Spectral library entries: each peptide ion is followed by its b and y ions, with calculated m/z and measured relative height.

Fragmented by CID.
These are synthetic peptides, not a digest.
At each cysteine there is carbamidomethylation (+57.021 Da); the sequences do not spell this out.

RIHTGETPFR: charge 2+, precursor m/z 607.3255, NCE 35
175.1190 <5> = y1+
270.1924 <4> = b2+
325.1689 <1> = y5++
353.6796 <2> = y6++
398.2090 <4> = b7++
404.2034 <2> = y7++
407.2514 <6> = b3+
419.2401 <8> = y3+
446.7354 <5> = b8++
472.7329 <11> = y8++
508.2990 <4> = b4+
520.2878 <100> = y4+
529.2749 <17> = y9++
565.3205 <22> = b5+
649.3304 <3> = y5+
694.3631 <85> = b6+
706.3519 <8> = y6+
795.4108 <14> = b7+
807.3995 <11> = y7+
892.4636 <2> = b8+
944.4584 <17> = y8+
1039.5320 <24> = b9+
1057.5425 <22> = y9+

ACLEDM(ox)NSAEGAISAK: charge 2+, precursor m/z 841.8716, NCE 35
305.1819 <57> = y3+
345.1591 <14> = b3+
418.2660 <41> = y4+
474.2017 <17> = b4+
489.3031 <10> = y5+
546.3246 <69> = y6+
547.7610 <9> = y11++
589.2286 <16> = b5+
605.2744 <3> = y12++
669.7957 <4> = y13++
675.3672 <51> = y7+
726.3378 <100> = y14++
736.2640 <20> = b6+
746.4043 <44> = y8+
806.3531 <19> = y15++
833.4363 <72> = y9+
850.3069 <7> = b7+
937.3390 <16> = b8+
947.4792 <55> = y10+
1008.3761 <17> = b9+
1094.5146 <51> = y11+
1137.4187 <34> = b10+
1194.4402 <8> = b11+
1209.5416 <83> = y12+
1265.4773 <38> = b12+
1338.5842 <61> = y13+
1378.5614 <85> = b13+
1451.6682 <22> = y14+
1465.5934 <15> = b14+
1536.6305 <15> = b15+

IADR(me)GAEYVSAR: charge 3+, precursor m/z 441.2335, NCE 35
175.1190 <2> = y1+
185.1284 <8> = b2+
216.6319 <4> = y4++
235.6397 <5> = b4++
246.1561 <6> = y2+
264.1505 <1> = b5++
298.1635 <21> = y5++
300.1554 <4> = b3+
333.1881 <71> = y3+
362.6848 <4> = y6++
364.1903 <25> = b7++
398.2034 <4> = y7++
426.7141 <8> = y8++
432.2565 <100> = y4+
445.7220 <3> = b8++
495.2562 <19> = b9++
511.7725 <3> = y9++
527.2936 <3> = b5+
538.7722 <5> = b10++
569.2860 <50> = y10++
574.2908 <3> = b11++
595.3198 <35> = y5+
598.3307 <9> = b6+
604.8046 <51> = y11++
724.3624 <3> = y6+
727.3734 <14> = b7+
890.4366 <9> = b8+

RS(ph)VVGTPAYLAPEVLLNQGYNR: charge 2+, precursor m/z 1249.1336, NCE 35
423.1752 <4> = b3+
452.2252 <5> = y3+
509.2467 <12> = y4+
522.2436 <16> = b4+
579.2650 <11> = b5+
598.2972 <1> = b11++
637.3052 <14> = y5+
646.8235 <1> = b12++
651.8437 <2> = y11++
680.3127 <8> = b6+
687.3622 <8> = y12++
711.3448 <3> = b13++
751.3482 <19> = y6+
777.3655 <2> = b7+
817.4211 <6> = b15++
848.4026 <16> = b8+
860.9545 <4> = y15++
864.4323 <19> = y7+
873.9631 <5> = b16++
909.4809 <7> = y16++
930.9846 <9> = b17++
977.5163 <45> = y8+
988.5154 <7> = y18++
1011.4659 <16> = b9+
1023.5246 <14> = b19++
1038.0497 <5> = y19++
1076.5847 <40> = y9+
1087.5839 <8> = y20++
1105.0563 <8> = b20++
1124.5499 <32> = b10+
1162.0778 <14> = b21++
1171.0830 <10> = y21++
1195.5872 <66> = b11+
1205.6273 <18> = y10+
1292.6399 <1> = b12+
1302.6801 <100> = y11+
1373.7172 <71> = y12+
1421.6825 <11> = b13+
1486.8013 <38> = y13+
1520.7509 <17> = b14+
1633.8350 <25> = b15+
1649.8646 <41> = y14+
1720.9017 <7> = y15+
1746.9189 <9> = b16+
1817.9545 <94> = y16+
1860.9619 <8> = b17+
1919.0022 <15> = y17+
1976.0236 <34> = y18+
1989.0205 <6> = b18+